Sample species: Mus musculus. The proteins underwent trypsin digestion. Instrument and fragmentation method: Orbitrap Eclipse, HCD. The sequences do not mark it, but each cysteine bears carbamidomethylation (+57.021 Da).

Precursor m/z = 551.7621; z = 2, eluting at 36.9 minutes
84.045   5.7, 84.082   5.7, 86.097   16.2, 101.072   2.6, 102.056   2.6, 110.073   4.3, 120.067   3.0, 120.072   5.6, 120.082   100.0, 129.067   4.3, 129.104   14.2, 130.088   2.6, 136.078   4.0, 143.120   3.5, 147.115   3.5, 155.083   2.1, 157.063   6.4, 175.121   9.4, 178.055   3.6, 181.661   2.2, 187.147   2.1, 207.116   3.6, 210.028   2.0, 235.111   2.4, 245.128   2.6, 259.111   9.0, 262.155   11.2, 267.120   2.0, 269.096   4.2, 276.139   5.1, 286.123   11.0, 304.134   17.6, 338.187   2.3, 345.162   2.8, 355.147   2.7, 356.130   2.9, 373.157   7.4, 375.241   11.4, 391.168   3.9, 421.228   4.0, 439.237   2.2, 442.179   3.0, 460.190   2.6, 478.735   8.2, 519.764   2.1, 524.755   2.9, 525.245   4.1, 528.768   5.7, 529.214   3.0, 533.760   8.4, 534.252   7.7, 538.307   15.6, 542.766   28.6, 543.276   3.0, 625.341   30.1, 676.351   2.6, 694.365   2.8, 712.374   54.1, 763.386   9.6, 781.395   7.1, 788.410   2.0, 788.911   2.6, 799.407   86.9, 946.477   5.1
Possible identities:
#1 (fo)-QFSSSYLSR [90%]
From protein: Keratin, type I cytoskeletal 9 (KRT9, P35527) | Residues: 5-13
Annotation: 120.082 imm F, 799.407 y7, 712.374 y6, 625.341 y5, 542.766 p-H2O++, 304.134 b2, 86.097 imm L/I, 538.307 y4, 375.241 y3, 262.155 y2, 286.123 b2-H2O, 175.121 y1, 373.157 b3-H2O, 781.395 y7-H2O, 157.063 b1, 84.045 imm Q-NH3, 276.139 a2, 946.477 y8, 129.067 a1, 136.078 imm Y, 391.168 b3, 207.116 FS-CO internal, 694.365 y6-H2O, 101.072 imm Q, 460.190 b4-H2O, 245.128 y2-NH3, 235.111 FS internal